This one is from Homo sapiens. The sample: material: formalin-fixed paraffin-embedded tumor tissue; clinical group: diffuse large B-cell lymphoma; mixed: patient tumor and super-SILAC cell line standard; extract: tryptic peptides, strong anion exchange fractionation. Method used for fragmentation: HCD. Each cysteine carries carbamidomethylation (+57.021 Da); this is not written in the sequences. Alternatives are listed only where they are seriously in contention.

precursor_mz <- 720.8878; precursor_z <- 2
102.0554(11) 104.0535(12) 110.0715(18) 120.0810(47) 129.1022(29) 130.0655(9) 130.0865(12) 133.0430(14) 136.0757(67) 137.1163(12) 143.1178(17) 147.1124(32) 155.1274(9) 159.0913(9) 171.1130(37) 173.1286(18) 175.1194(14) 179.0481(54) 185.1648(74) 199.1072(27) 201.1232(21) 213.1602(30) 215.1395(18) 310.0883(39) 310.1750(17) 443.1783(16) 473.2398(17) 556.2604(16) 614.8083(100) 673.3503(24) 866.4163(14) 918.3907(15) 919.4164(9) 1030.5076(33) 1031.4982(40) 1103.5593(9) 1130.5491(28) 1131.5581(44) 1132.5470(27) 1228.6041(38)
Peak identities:
* 147.1124 = y1 +K
* 310.1750 = y2 +Y
* 473.2398 = y3 +Y
* 673.3503 = y5 +TV
* 1030.5076 = y8 +DEI
* 1131.5581 = y9 +T
* 1228.6041 = y10 +P
* 614.8083 = y10^2
* 213.1602 = b2 +LV
* 129.1022 = y1-H2O
* 130.0865 = y1-NH3
* 185.1648 = a2
* 171.1130 = int(PT-CO)
* 173.1286 = int(TV-CO)
* 199.1072 = int(PT)
* 201.1232 = int(TV)
* 215.1395 = int(IT)
* 443.1783 = int(PTDE)
* 556.2604 = int(PTDEI)
* 102.0554 = Imm-E
* 136.0757 = Imm-Y
Suggested sequence: LVPTDEITVYYK [confident, 99%]
Modifications: none; Calculated mass: 1439.7548 Da; Backbone bonds with an ion: 7 of 11; Protein: Isoleucine--tRNA ligase, cytoplasmic (IARS1, P41252); Protein's organism: Homo sapiens